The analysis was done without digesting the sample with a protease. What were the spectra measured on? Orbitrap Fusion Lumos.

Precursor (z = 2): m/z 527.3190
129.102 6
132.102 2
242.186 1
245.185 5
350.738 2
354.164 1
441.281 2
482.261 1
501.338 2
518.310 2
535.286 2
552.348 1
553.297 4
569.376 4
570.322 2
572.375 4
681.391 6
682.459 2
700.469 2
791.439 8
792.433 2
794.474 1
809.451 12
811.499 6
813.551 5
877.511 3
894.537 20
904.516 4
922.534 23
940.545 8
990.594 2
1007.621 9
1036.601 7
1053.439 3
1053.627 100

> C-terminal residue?
That is leucine or isoleucine (L/I).

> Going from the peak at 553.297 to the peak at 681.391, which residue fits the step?
Gap: 128.094 | Match: lysine (K) | Residue mass: 128.095

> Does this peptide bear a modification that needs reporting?
Yes. To be listed: cyclisation to pyroglutamate on the N-terminus.

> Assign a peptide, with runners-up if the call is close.
[Gln->pyro-Glu]-QELKAKQLI (0.99)

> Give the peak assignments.
132.102 -> y1, 245.185 -> y2, 350.738 -> y6^2+, 354.164 -> b3, 441.281 -> internal-AKQL, 482.261 -> b4, 501.338 -> y4, 518.310 -> precursor-H2O^2+, 535.286 -> b5-H2O, 553.297 -> b5, 572.375 -> y5, 681.391 -> b6, 700.469 -> y6, 791.439 -> b7-H2O, 809.451 -> b7, 813.551 -> y7, 894.537 -> a8, 904.516 -> b8-H2O, 922.534 -> b8, 1053.627 -> precursor

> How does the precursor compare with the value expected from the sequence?
Calculated m/z: 527.3188; error: +0.4 ppm.

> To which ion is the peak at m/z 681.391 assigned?
For m/z 681.391, the assignment is b6: the first 6 residues (QELKAK), charge 1+.

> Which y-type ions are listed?
y1, y2, y4, y5, y6 and y7.

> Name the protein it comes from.
Putative E3 ubiquitin-protein ligase UBR7 (UBR7, Q8N806), residues 289 to 297.